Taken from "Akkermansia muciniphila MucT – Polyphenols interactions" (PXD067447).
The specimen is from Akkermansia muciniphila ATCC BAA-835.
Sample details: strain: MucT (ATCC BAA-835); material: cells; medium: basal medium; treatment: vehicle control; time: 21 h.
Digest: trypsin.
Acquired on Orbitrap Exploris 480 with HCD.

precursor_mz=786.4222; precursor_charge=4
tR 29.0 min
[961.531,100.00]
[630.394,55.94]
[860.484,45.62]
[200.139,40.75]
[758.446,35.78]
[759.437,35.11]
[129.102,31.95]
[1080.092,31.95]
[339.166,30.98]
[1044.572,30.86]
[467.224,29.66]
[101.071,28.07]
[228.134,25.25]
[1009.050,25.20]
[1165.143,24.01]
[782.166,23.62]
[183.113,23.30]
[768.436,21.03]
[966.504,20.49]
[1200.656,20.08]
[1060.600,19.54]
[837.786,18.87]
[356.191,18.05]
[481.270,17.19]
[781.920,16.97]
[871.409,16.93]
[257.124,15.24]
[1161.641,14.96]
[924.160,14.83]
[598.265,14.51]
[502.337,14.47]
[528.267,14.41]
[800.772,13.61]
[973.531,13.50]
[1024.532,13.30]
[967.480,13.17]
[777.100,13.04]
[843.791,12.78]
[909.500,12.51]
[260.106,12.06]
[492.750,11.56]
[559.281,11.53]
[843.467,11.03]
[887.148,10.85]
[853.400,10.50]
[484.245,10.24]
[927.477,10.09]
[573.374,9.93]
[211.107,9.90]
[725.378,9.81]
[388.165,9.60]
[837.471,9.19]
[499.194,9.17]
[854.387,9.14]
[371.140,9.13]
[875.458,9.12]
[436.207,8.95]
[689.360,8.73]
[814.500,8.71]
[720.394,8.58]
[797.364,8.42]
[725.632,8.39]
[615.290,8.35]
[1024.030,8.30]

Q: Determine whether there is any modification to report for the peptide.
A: Nope.

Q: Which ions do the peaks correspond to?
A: 502.337 [y5]; 573.374 [y6 +A]; 630.394 [y7 +G]; 759.437 [y8 +E]; 860.484 [y9 +T]; 961.531 [y10 +T]; 481.270 [y10++]; 1060.600 [y11 +V]; 1161.641 [y12 +T]; 909.500 [y18++]; 973.531 [y19++ +Q]; 1009.050 [y20++ +A]; 1044.572 [y21++ +A]; 1080.092 [y22++ +A]; 720.394 [y22+++]; 1165.143 [y24++ +GL]; 777.100 [y24+++]; 1200.656 [y25++ +A]; 800.772 [y25+++]; 843.467 [y26+++ +Q]; 887.148 [y27+++ +M]; 228.134 [b2 +QV]; 356.191 [b3 +Q]; 484.245 [b4 +Q]; 615.290 [b5 +M]; 871.409 [b8 +QAG]; 927.477 [b18++]; 129.102 [y1-H2O]; 211.107 [b2-NH3]; 339.166 [b3-NH3]; 467.224 [b4-NH3]; 598.265 [b5-NH3]; 797.364 [b7-NH3]; 853.400 [b8-H2O]; 854.387 [b8-NH3]; 967.480 [b9-NH3]; 875.458 [b17-NH3++]; 101.071 [a1]; 200.139 [a2]; 781.920 [parent-H2O++++]; 782.166 [parent-NH3++++]; 257.124 [internal QQ]; 260.106 [internal QM]; 388.165 [internal QQM]

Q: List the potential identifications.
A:
  QVQQMQAGLAAAQEKLASQTVTTEGAGGKLK	0.99

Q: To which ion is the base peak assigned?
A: It is y10 at m/z 961.531: the last 10 residues (TTEGAGGKLK), charge 1+.

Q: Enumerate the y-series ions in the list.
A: y5, y6, y7, y8, y9, y10, y11, y12, y18, y19, y20, y21, y22, y24, y25, y26 and y27.